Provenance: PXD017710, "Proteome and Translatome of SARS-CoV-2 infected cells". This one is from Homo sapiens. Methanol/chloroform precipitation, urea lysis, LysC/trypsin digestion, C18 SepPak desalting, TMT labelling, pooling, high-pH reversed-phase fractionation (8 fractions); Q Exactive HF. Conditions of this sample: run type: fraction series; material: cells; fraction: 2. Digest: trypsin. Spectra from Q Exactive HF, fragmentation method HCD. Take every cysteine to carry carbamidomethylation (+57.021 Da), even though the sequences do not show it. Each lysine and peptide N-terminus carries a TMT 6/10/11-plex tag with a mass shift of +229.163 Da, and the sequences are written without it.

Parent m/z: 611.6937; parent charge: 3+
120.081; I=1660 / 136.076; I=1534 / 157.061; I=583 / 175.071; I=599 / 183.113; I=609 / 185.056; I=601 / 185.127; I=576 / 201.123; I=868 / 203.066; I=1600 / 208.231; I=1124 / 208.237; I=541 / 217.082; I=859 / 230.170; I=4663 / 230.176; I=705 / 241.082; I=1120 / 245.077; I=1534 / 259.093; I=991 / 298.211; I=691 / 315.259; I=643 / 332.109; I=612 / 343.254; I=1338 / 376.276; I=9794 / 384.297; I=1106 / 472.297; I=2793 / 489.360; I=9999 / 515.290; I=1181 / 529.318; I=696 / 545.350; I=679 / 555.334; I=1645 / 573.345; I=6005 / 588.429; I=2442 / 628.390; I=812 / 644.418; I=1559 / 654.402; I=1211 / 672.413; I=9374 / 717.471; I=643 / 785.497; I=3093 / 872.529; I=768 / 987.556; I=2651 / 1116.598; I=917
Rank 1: IETVISDEEVIK (99%)
Mods: only the fixed ones
Chemical formula: C76[13C]8H143N15[15N]2O27
Calculated monoisotopic mass: 1832.0548 Da
Precursor mass error: +2.4 ppm
Intensity explained: 86%
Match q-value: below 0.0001
Protein match: Nucleolar protein 11 (NOL11, Q9H8H0)
Measured neutral mass: 1832.059 Da
Stretches of unproven order: none
Marked peaks: 175.071 is int SD-CO | 183.113 is int TV-H2O | 185.056 is int SD-H2O | 201.123 is int TV | 203.066 is int SD | 217.082 is int DE-CO | 230.170 is intact tag | 241.082 is int EE-H2O | 245.077 is int DE | 259.093 is int EE | 315.259 is a1+ | 332.109 is int SDE | 343.254 is b1+ | 376.276 is y1+ | 472.297 is b2+ | 489.360 is y2+ | 545.350 is a3+ | 555.334 is b3-H2O+ | 573.345 is b3+ | 588.429 is y3+ | 644.418 is a4+ | 654.402 is b4-H2O+ | 672.413 is b4+ | 717.471 is y4+ | 785.497 is b5+ | 872.529 is b6+ | 987.556 is b7+ | 1116.598 is b8+